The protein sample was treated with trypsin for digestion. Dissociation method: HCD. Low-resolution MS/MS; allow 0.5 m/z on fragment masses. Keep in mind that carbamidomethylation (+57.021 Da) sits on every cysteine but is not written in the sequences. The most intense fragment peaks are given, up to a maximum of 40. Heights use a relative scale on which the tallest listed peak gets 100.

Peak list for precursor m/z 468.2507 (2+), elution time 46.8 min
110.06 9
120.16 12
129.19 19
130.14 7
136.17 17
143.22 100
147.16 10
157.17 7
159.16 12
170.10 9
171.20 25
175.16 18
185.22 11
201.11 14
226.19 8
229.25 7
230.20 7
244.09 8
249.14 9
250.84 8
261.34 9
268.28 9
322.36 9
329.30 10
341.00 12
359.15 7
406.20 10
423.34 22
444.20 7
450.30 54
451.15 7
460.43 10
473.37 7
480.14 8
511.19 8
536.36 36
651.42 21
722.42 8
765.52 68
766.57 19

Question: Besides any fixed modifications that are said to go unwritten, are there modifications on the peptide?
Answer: No, nothing to report.

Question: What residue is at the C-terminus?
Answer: Arginine, i.e. R.

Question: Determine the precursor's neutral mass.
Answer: 934.487 Da; that is (m/z − 1.00728) times 2.

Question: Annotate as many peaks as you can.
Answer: {"120.16": "immonium F", "143.22": "a_2+", "157.17": "y_1-H2O+", "171.20": "b_2+", "175.16": "y_1+", "268.28": "b_3-NH3+", "322.36": "y_2+", "406.20": "y_3-NH3+", "423.34": "y_3+", "536.36": "y_4+", "651.42": "y_5+", "765.52": "y_6+", "766.57": "y_6+ 13C"}

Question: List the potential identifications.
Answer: {"AVNDITFR": 0.99}